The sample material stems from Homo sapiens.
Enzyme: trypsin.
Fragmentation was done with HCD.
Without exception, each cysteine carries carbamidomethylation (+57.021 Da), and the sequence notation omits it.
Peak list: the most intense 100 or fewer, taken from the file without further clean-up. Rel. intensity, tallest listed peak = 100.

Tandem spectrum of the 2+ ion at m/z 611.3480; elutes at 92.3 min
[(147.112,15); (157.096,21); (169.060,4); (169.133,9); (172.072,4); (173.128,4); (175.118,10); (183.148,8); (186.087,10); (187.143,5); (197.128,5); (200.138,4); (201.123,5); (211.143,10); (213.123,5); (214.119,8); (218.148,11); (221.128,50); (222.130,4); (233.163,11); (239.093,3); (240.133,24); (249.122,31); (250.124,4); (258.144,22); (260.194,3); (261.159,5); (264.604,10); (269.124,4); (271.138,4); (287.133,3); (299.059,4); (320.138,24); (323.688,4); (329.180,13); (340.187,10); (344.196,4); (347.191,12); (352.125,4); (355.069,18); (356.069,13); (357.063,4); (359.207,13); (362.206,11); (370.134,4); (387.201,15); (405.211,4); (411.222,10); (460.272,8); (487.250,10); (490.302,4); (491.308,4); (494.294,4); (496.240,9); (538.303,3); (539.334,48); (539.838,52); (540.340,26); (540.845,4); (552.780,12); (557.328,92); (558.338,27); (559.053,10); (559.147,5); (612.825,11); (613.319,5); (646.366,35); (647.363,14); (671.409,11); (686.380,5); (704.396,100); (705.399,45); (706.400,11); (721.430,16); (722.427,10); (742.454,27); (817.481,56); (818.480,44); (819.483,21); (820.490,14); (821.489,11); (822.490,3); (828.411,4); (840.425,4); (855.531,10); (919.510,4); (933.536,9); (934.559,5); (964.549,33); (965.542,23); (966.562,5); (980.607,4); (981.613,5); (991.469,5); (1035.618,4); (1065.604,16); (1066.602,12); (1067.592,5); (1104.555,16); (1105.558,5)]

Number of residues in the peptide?
11 residues long.

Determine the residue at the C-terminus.
K (lysine).

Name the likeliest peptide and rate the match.
GVTFLFPIQ[Deamidated]AK
Certainty: high
Alternatives: nothing close

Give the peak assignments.
704.40,y6
557.33,y5
817.48,y7
705.40,y6+i
818.48,y7+i
964.55,y8
240.13,b3-H2O
258.14,b3
157.10,b2
819.48,y7+2i
1065.60,y9
147.11,y1
387.20,b4-H2O
820.49,y7+3i
329.18,y3-H2O
1066.60,y9+i
347.19,y3
218.15,y2
362.21,int(TFL)
706.40,y6+2i
340.19,int(PIQ[Deamidated])
411.22,int(PIQ[Deamidated]A)
487.25,int(FPIQ[Deamidated])
460.27,y4
201.12,y2-NH3
405.21,b4
200.14,y2-H2O
344.20,int(TFL-H2O)

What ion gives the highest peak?
For m/z 704.396, the assignment is y6: the last 6 residues (FPIQAK), charge 1+.

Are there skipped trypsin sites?
No site was missed.

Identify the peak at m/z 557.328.
At m/z 557.328: y5, corresponding to the last 5 residues (PIQAK), charge 1+.